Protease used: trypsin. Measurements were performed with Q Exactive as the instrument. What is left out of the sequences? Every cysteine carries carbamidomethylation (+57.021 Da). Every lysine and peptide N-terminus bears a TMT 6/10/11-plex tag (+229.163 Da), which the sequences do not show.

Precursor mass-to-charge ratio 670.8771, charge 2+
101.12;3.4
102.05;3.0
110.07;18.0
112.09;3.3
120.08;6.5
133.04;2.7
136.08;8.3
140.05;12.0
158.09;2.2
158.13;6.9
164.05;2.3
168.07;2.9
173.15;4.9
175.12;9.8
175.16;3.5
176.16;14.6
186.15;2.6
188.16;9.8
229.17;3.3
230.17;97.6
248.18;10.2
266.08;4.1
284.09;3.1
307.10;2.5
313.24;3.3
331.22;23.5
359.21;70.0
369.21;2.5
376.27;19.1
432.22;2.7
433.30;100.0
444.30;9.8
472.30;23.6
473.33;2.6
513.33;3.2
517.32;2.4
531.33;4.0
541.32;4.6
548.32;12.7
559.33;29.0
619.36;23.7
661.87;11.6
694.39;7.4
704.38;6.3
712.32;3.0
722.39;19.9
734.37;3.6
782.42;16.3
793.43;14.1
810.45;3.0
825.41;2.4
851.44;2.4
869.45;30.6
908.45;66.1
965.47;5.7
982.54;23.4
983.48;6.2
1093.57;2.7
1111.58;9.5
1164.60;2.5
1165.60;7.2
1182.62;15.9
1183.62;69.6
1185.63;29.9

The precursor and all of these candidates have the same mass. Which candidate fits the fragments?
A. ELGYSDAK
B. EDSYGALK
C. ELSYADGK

Candidate C. The counts of b and y ions that match are 6 for A, 4 for B and 14 for C.

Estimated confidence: 99%
Fragment annotation: 102.05 [imm. E], 136.08 [imm. Y], 230.17 [tag ion], 331.22 [a1], 359.21 [b1], 376.27 [y1], 433.30 [y2], 444.30 [a2], 472.30 [b2], 531.33 [a3], 541.32 [b3-H2O], 548.32 [y3], 559.33 [b3], 619.36 [y4], 661.87 [p-H2O++], 694.39 [a4], 704.38 [b4-H2O], 722.39 [b4], 782.42 [y5], 793.43 [b5], 851.44 [y6-H2O], 869.45 [y6], 908.45 [b6], 965.47 [b7], 982.54 [y7]